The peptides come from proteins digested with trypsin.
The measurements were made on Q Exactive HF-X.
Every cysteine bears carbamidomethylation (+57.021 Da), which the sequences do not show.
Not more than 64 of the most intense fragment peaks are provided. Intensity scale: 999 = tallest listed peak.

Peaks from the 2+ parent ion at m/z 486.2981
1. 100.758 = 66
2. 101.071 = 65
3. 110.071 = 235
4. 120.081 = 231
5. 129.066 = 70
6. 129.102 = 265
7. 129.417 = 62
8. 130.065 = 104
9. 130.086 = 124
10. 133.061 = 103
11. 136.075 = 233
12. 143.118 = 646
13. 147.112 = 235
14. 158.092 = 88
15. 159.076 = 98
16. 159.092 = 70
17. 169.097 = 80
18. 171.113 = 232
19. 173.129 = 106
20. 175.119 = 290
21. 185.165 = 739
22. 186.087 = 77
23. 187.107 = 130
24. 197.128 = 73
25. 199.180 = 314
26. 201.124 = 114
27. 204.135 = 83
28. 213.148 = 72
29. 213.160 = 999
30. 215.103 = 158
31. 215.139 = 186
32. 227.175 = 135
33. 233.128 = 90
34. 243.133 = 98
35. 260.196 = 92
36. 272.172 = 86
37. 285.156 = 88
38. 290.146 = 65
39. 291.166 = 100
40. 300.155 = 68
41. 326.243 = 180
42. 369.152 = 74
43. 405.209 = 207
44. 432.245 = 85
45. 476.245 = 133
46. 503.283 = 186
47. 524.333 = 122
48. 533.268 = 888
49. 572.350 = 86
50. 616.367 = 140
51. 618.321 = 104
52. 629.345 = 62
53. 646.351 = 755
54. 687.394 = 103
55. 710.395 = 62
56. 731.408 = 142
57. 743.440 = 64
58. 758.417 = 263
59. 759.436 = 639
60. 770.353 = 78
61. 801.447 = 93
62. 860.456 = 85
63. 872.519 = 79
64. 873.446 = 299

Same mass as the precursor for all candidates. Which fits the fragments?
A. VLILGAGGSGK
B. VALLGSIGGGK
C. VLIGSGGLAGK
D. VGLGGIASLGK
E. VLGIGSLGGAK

The peptide is VLILGAGGSGK (A).

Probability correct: 99%
Ions assigned:
internal-GA-CO 101.07
internal-GA 129.07
y1-H2O+ 129.10
y1-NH3+ 130.09
internal-LG-CO 143.12
y1+ 147.11
internal-LG 171.11
a2+ 185.17
internal-GAG 186.09
y2-NH3+ 187.11
internal-LI-CO 199.18
y2+ 204.14
b2+ 213.16
internal-LI 227.18
y3+ 291.17
b3+ 326.24
y5+ 405.21
y6+ 476.25
y7+ 533.27
y8+ 646.35
y9+ 759.44
y10+ 872.52